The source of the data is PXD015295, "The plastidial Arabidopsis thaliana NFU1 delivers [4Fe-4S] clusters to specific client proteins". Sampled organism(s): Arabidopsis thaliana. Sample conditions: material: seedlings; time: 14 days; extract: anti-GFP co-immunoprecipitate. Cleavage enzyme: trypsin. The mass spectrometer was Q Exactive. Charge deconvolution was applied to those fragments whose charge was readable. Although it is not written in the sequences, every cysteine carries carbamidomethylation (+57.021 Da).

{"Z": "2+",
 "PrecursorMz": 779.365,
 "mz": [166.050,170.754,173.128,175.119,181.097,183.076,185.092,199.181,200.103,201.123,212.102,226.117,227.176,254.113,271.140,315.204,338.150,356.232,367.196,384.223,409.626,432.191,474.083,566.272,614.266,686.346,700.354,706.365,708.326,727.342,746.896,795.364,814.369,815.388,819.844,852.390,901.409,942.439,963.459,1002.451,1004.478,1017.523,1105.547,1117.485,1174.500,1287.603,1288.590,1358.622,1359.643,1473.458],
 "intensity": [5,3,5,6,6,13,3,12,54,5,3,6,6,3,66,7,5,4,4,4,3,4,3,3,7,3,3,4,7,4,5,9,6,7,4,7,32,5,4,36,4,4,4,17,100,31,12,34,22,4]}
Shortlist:
  AQALGDTSSLEFM[Dioxidation]R (0.90)
Elemental formula: C64H104N18O25S; Calculated mass: 1556.7141 Da; Matched intensity: 71%; Bonds covered: 11 of 13; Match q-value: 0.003; Residues the ladder does not order: A1-Q2, E11-F12
Marked peaks: 173.128 (SL-CO internal); 175.119 (y1); 183.076 (b2-NH3); 200.103 (b2); 201.123 (SL internal); 254.113 (b3-NH3); 271.140 (b3); 338.150 (y2); 367.196 (b4-NH3); 384.223 (b4); 614.266 (y4); 727.342 (y5); 814.369 (y6); 901.409 (y7); 1002.451 (y8); 1117.485 (y9); 1174.500 (y10); 1287.603 (y11); 1358.622 (y12)